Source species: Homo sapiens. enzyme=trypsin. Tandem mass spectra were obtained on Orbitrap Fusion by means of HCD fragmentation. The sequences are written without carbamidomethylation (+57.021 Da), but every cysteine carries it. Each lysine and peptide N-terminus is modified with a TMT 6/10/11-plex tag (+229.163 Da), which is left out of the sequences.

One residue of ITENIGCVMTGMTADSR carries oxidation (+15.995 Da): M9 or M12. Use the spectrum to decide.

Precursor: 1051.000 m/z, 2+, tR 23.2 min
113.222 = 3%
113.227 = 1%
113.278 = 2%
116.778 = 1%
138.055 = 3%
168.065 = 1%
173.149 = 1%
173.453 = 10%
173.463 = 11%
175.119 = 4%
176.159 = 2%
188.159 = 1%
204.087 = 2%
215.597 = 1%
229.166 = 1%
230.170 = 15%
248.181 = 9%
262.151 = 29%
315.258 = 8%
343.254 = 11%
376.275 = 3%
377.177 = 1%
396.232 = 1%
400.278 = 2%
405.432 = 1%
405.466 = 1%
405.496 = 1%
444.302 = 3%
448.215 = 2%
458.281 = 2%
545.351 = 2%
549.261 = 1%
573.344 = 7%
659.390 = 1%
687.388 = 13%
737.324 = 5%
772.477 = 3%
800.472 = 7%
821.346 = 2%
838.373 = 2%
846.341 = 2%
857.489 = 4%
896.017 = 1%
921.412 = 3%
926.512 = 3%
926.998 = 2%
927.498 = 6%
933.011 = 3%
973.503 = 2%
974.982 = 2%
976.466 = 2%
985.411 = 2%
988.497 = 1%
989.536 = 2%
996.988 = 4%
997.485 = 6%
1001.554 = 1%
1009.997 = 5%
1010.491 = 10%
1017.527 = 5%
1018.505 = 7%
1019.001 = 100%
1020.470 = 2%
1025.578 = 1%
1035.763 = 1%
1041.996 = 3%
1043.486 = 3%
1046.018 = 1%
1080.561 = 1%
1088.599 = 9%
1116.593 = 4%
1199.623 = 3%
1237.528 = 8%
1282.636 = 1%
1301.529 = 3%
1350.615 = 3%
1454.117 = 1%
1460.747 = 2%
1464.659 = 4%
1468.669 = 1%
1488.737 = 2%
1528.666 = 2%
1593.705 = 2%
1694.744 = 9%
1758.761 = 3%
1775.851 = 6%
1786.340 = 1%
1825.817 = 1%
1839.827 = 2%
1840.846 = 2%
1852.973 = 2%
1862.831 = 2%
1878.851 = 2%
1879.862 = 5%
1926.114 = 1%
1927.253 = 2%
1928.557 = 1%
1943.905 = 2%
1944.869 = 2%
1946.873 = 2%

Modified at M9: ITENIGCVM[+15.9949]TGMTADSR. y7 at 737.324 and y8 at 838.373 will fit M9 but will not fit M12.

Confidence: near certain, 99%
Explained peaks:
175.119,y1
230.170,whole tag
262.151,y2
315.258,a1
343.254,b1
377.177,y3
444.302,b2
448.215,y4
545.351,a3
549.261,y5
573.344,b3
659.390,a4
687.388,b4
737.324,y7
772.477,a5
800.472,b5
821.346,y8-NH3
838.373,y8
857.489,b6
921.412,y9-CH4SO
985.411,y9
1017.527,b7
1019.001,parent-CH4SO 2+
1041.996,parent-H2O 2+
1088.599,a8
1116.593,b8
1199.623,b9-CH4SO
1237.528,y12-CH4SO
1301.529,y12
1350.615,y13-CH4SO
1464.659,y14-CH4SO
1488.737,b12-CH4SO
1528.666,y14
1593.705,y15-CH4SO
1694.744,y16-CH4SO
1775.851,b15-CH4SO